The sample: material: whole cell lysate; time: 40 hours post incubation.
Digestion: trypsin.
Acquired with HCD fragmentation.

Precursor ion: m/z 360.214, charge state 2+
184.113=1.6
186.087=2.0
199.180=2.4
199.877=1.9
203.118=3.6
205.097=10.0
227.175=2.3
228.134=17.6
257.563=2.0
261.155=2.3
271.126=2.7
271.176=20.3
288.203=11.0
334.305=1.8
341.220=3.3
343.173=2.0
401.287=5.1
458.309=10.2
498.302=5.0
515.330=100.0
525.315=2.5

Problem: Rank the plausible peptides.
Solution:
* GFGGILR (0.99)

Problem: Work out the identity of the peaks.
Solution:
515.33: y5
271.18: y2-17
228.13: int GGI
288.20: y2
458.31: y4
205.10: b2
401.29: y3
498.30: y5-17
341.22: int GGIL
199.18: int IL-28
227.18: int IL